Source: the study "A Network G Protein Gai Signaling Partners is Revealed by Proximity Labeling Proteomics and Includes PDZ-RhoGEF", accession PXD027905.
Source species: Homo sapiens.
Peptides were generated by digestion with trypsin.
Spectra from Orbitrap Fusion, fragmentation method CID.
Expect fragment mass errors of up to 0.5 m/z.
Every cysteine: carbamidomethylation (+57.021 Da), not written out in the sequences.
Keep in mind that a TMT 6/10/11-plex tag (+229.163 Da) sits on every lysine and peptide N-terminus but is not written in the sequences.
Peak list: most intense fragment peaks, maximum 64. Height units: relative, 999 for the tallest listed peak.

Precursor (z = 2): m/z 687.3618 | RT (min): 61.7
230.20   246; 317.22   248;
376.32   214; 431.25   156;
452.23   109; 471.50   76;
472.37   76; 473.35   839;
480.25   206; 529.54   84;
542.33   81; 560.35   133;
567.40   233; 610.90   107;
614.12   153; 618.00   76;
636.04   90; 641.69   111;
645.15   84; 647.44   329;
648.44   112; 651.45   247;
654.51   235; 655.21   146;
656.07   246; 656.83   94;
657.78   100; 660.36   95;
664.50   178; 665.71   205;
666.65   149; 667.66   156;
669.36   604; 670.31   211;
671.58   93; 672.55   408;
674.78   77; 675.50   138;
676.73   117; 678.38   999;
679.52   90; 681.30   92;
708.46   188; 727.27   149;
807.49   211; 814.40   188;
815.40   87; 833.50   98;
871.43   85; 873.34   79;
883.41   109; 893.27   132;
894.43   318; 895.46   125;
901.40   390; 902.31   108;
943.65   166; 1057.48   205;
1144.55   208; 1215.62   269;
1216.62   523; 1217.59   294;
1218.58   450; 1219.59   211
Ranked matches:
#1 SYSCSSPK (0.99)
Monoisotopic mass: 1372.7062 Da
Error: +2.0 ppm
Matched intensity: 43%
Backbone bonds with an ion: 7 of 7
From protein: Rho guanine nucleotide exchange factor 28 (ARHGEF28, Q8N1W1)
Precursor neutral mass: 1372.709 Da
Residues the ladder does not order: none
Ions assigned: y1 (376.32), y2 (473.35), y3 (560.35), y4 (647.44), y5 (807.49), y6 (894.43), y7 (1057.48), y7++ (529.54), b1 (317.22), b2 (480.25), b3 (567.40), b4 (727.27), b5 (814.40), b6 (901.40), y3-H2O (542.33), b6-H2O (883.41), a2 (452.23), a6 (873.34), parent-H2O++ (678.38), y4 13C (648.44), b5 13C (815.40), y6 13C (895.46), b6 13C (902.31)